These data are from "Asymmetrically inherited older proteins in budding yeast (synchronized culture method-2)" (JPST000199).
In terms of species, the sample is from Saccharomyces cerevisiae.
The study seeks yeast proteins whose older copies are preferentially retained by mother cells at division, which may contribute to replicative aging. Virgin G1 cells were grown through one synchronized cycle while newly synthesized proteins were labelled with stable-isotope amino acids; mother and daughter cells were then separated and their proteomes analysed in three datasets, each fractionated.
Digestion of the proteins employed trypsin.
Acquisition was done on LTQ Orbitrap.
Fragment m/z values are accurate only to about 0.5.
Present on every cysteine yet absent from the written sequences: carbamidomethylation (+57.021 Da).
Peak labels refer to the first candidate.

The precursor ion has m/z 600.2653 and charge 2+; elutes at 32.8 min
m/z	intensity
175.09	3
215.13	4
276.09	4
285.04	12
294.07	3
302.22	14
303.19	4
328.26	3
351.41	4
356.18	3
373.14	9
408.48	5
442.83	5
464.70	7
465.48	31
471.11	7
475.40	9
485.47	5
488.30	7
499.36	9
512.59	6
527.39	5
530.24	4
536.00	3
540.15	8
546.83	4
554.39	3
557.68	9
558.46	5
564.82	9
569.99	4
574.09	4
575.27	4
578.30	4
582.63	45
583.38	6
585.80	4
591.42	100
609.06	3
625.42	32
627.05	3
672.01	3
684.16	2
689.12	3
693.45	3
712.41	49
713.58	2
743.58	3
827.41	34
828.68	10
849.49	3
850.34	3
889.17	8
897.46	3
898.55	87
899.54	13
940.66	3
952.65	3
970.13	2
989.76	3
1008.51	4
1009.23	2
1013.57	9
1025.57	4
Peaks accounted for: 351.41 [y3 +GLR[Label:13C(6)]], 408.48 [y4 +G], 465.48 [y5 +G], 625.42 [y6 +C], 712.41 [y7 +S], 827.41 [y8 +D], 898.55 [y9 +A], 1013.57 [y10 +D], 302.22 [b2 +WD], 373.14 [b3 +A], 488.30 [b4 +D], 575.27 [b5 +S], 849.49 [b8 +CGG], 591.42 [p-18^2+], 713.58 [y7 isotope], 899.54 [y9 isotope]
Putative peptide: WDADSCGGGLR[Label:13C(6)]
Conf.: 99%
Competing matches: none close
PTMs: a heavy SILAC label on R11; Formula: C42[13C]6H72N16O18S; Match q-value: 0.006; Organism: Saccharomyces cerevisiae; Order not fixed by the main ion series: G9-R11